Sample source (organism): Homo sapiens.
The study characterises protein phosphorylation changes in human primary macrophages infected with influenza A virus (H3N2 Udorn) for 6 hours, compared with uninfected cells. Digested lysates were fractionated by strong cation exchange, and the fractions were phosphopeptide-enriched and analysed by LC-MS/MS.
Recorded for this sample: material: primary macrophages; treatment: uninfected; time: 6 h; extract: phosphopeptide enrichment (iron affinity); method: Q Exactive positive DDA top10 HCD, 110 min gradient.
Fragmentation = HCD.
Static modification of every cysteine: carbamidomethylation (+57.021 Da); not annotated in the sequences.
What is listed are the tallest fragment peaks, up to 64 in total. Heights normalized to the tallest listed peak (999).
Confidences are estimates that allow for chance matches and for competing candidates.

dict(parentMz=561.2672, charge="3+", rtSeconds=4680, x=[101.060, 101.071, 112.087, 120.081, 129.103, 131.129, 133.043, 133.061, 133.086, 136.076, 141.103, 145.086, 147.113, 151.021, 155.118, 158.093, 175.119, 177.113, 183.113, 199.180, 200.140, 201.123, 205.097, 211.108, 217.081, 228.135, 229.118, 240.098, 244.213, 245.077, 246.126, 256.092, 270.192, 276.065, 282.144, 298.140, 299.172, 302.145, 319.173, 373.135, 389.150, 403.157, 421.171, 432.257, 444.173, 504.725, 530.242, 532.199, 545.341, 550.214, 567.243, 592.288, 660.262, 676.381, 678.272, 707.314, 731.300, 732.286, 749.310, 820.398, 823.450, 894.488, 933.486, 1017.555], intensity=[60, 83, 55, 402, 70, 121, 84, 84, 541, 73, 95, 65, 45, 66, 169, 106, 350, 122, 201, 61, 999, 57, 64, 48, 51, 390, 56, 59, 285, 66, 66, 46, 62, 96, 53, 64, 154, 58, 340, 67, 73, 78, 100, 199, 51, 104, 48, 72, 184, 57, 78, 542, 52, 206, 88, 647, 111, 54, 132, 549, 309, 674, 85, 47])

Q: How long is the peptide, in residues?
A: A total of 15 residues.

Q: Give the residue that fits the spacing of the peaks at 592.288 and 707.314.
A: A residue mass of 115.027, that of aspartate (D), matches the observed gap of 115.026.

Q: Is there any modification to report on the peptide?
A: No, nothing to report.

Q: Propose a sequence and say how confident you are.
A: FGTDEQAIIDCLGSR (prob. 99%)

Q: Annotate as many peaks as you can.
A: 101.071 [Imm-Q], 112.087 [Imm-R-NH3], 120.081 [Imm-F], 133.043 [Imm-C(cam)], 158.093 [y_1-NH3], 175.119 [y_1], 205.097 [b_2], 302.145 [y_3-NH3], 319.173 [y_3], 373.135 [int DEQ], 389.150 [int IDC], 403.157 [b_4-H2O], 421.171 [b_4], 432.257 [y_4], 444.173 [int DEQA], 532.199 [b_5-H2O], 550.214 [b_5], 592.288 [y_5], 660.262 [b_6-H2O], 678.272 [b_6], 707.314 [y_6], 731.300 [b_7-H2O], 732.286 [b_7-NH3], 749.310 [b_7], 820.398 [y_7], 933.486 [y_8]

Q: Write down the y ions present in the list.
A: y1, y3, y4, y5, y6, y7 and y8.

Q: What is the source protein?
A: Annexin A11 (ANXA11, P50995), residues 216 to 230.